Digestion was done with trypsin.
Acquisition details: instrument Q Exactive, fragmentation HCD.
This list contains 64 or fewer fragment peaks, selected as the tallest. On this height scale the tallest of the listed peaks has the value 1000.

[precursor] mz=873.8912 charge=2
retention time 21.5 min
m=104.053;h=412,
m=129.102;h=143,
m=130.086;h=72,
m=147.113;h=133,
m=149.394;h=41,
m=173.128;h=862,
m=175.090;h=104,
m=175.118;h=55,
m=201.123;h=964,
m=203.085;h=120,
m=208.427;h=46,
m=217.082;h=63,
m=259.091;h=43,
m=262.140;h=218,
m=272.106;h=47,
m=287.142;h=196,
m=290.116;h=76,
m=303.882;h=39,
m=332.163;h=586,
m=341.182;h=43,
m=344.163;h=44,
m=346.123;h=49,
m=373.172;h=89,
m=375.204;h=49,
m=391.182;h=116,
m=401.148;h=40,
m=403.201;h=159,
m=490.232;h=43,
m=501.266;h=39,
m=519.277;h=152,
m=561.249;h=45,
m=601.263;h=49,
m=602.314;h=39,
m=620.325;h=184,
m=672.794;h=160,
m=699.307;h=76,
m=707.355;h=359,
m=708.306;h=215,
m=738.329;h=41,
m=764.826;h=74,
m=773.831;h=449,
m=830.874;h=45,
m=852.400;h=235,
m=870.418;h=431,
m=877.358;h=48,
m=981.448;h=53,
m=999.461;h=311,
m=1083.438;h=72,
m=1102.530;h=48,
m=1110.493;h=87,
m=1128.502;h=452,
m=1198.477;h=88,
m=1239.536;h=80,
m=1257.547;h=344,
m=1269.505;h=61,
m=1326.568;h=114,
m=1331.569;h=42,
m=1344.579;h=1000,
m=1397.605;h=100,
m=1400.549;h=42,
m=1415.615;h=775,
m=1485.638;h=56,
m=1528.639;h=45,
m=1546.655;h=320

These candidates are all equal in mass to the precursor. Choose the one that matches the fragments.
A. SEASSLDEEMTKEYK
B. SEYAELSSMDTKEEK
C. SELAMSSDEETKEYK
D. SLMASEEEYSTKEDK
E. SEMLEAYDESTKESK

(D)
Matched ions (b and y): 2 for A, 2 for B, 3 for C, 22 for D and 2 for E.

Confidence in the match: firm
Ion assignments: 104.053 [immonium M] | 129.102 [y1-H2O] | 130.086 [y1-NH3] | 147.113 [y1] | 173.128 [a2] | 175.090 [int. MA-CO] | 201.123 [b2] | 203.085 [int. MA] | 217.082 [int. SE] | 259.091 [int. EE] | 262.140 [y2] | 272.106 [int. MAS-H2O] | 290.116 [int. MAS] | 332.163 [b3] | 346.123 [int. SEE] | 373.172 [y3-H2O] | 375.204 [a4] | 391.182 [y3] | 403.201 [b4] | 490.232 [b5] | 501.266 [y4-H2O] | 519.277 [y4] | 601.263 [b6-H2O] | 602.314 [y5-H2O] | 620.325 [y5] | 672.794 [y11²⁺] | 699.307 [y12-H2O²⁺] | 707.355 [y6] | 708.306 [y12²⁺] | 764.826 [y13-H2O²⁺] | 773.831 [y13²⁺] | 870.418 [y7] | 877.358 [b8] | 981.448 [y8-H2O] | 999.461 [y8] | 1110.493 [y9-H2O] | 1128.502 [y9] | 1239.536 [y10-H2O] | 1257.547 [y10] | 1326.568 [y11-H2O] | 1344.579 [y11] | 1397.605 [y12-H2O] | 1415.615 [y12] | 1485.638 [b13] | 1528.639 [y13-H2O] | 1546.655 [y13]